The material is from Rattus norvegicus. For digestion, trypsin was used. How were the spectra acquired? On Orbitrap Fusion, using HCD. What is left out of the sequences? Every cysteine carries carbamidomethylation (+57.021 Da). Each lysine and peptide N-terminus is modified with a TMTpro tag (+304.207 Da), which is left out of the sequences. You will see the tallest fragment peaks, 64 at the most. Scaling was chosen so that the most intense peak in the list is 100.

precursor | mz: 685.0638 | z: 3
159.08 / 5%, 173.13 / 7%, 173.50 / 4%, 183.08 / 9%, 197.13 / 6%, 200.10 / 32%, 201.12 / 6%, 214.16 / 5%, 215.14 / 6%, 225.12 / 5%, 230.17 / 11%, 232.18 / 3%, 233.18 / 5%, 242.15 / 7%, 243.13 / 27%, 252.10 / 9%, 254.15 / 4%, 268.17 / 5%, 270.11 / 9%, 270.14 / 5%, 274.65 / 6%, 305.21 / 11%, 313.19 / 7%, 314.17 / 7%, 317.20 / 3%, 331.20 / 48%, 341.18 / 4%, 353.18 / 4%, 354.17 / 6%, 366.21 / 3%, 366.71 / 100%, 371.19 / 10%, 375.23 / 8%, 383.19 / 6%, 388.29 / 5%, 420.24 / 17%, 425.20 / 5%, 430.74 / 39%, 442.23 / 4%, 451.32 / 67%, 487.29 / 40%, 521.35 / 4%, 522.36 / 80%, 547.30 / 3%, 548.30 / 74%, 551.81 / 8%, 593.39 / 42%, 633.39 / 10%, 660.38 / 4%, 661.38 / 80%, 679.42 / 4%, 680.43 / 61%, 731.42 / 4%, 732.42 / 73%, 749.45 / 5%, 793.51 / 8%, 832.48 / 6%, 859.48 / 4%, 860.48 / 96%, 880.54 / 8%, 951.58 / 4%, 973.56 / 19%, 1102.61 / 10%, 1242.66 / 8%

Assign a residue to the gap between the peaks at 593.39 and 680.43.
The gap amounts to 87.04; the matching residue is serine (S) at residue mass 87.03.

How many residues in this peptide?
14 residues.

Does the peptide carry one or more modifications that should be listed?
No, none.

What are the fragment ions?
159.08 → internal AS
173.13 → internal SL-CO
200.10 → internal AQ
201.12 → internal SL
214.16 → internal QI-CO
215.14 → internal LE-CO
225.12 → internal LE-H2O
242.15 → internal QI
243.13 → internal LE
305.21 → cleaved tag
313.19 → internal QIA
314.17 → internal LEA
353.18 → internal QLE-H2O
371.19 → internal QLE
420.24 → b1
442.23 → internal AQLE
451.32 → y1
522.36 → y2
548.30 → b2
593.39 → y3
633.39 → a3
661.38 → b3
680.43 → y4
732.42 → b4
793.51 → y5
832.48 → a5
860.48 → b5
880.54 → y6
951.58 → y7
973.56 → b6
1102.61 → b7
1242.66 → b9-H2O

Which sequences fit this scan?
DQIAQLEASLSAAK (confidence 99%)

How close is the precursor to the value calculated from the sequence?
Calc. m/z 685.0643, error -0.8 ppm.

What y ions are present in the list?
y1, y2, y3, y4, y5, y6 and y7.